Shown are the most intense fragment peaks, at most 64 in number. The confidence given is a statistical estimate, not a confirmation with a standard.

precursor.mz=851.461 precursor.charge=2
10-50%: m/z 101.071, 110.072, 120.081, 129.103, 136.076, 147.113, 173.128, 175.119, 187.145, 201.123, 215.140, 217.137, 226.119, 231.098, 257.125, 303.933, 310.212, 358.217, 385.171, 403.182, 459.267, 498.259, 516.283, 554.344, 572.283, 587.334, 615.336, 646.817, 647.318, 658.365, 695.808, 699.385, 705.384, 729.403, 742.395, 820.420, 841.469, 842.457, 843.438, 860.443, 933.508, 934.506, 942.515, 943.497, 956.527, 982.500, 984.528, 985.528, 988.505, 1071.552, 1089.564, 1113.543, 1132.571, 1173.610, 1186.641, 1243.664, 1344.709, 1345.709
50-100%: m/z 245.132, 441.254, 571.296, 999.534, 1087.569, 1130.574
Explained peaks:
* 571.296 = y5
* 999.534 = y9
* 245.132 = b2
* 1130.574 = y10
* 441.254 = b4-H2O
* 742.395 = y6
* 459.267 = b4
* 217.137 = a2
* 175.119 = y1
* 215.140 = int IT
* 554.344 = b5-H2O
* 1345.709 = y12 M+1
* 729.403 = y13^2
* 1344.709 = y12
* 942.515 = y8
* 358.217 = b3
* 1243.664 = y11
* 841.469 = y7
* 187.145 = int IT-CO
* 173.128 = int TV-CO
* 982.500 = y9-NH3
* 1113.543 = y10-NH3
* 201.123 = int TV
* 842.457 = precursor-H2O^2
Best candidate: MLITIMGTVK[Carbamyl]PNANR, probability 90%
Modified residues: carbamylation on K10
Calculated mass: 1700.9066 Da
Backbone bonds with an ion: 10 of 14
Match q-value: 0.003
Species: Mus musculus

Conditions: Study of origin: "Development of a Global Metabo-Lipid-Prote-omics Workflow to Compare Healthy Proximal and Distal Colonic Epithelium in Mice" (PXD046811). Sample origin: Mus musculus. Proteolytic enzyme: trypsin. Setup: Q Exactive HF-X, HCD.